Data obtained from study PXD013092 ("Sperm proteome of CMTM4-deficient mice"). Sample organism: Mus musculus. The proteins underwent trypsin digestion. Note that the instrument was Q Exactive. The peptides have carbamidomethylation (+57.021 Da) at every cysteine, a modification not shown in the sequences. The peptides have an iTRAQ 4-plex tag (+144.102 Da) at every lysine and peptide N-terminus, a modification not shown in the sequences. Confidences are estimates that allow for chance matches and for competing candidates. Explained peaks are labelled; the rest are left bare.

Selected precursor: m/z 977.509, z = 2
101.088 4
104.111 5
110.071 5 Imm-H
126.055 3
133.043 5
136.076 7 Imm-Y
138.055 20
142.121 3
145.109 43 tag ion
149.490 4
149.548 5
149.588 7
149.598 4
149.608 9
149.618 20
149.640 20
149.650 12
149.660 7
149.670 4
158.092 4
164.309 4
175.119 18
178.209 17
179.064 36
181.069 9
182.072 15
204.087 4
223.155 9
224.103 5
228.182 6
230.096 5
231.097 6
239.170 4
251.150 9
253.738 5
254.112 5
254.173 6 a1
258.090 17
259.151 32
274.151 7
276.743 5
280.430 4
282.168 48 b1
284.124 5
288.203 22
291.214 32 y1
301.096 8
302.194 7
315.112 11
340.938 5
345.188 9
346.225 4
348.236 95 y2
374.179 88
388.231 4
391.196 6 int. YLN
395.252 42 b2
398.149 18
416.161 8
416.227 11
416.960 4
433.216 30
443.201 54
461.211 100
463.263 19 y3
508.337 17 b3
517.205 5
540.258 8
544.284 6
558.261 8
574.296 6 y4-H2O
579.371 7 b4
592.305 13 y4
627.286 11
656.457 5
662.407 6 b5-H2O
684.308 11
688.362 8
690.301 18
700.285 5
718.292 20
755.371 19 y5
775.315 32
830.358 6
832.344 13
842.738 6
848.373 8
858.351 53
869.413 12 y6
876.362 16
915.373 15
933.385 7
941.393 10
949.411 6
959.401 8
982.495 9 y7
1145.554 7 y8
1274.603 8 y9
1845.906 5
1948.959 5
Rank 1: HIIATEYLNYEDGK (0.99)
Elemental formula: C83[13C]6H136N20[15N]2O27
Calculated monoisotopic mass: 1953.0087 Da
Precursor neutral mass: 1953.003 Da
Order not fixed by the main ion series: none